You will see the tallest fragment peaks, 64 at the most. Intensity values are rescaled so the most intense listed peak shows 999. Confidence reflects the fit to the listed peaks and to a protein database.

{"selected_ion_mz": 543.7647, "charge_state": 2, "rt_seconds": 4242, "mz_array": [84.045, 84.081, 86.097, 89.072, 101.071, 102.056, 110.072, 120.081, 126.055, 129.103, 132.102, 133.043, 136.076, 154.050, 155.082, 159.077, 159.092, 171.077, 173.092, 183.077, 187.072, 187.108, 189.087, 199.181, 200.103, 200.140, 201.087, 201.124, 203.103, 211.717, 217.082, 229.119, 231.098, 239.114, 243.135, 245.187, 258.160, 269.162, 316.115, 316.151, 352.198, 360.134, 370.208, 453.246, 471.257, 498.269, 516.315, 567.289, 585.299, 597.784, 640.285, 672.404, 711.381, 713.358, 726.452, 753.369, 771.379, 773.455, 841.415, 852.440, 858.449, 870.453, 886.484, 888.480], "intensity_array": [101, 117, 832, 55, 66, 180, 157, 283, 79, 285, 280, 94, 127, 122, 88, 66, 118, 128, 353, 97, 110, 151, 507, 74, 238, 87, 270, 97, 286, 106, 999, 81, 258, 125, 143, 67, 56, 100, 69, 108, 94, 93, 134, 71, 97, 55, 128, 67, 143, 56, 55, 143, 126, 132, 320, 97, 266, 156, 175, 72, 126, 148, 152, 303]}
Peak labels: 84.045 = Imm-E-H2O, 86.097 = Imm-L/I, 102.056 = Imm-E, 110.072 = Imm-H, 132.102 = y_1, 159.092 = Imm-W, 189.087 = a_2, 217.082 = b_2, 316.151 = b_3, 352.198 = y_3-H2O, 370.208 = y_3, 453.246 = y_4-H2O, 471.257 = y_4, 567.289 = y_5-H2O, 585.299 = y_5, 753.369 = y_6-H2O, 771.379 = y_6, 852.440 = y_7-H2O, 870.453 = y_7
Possible identities:
* SEVWNTHTL [very strong, 99%]
Modifications: none; Formula: C48H71N13O16; Monoisotopic mass: 1085.5142 Da; Precursor mass error: +0.6 ppm; Backbone bonds with an ion: 6 of 8; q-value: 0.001; Protein match: Serine protease FAM111B (FAM111B, Q6SJ93); Taxon: Homo sapiens; Neutral mass: 1085.515 Da; Order not shown by the fragments: S1-E2, H7-T8

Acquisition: The sample analysed here came from Homo sapiens. Sample details: strain: HAP1; material: cultured cells; extract: HLA class I immunopeptides (W6/32 immunoprecipitation). Data were acquired on peptides that had not been treated with a protease. Run on Q Exactive HF, fragmented with HCD.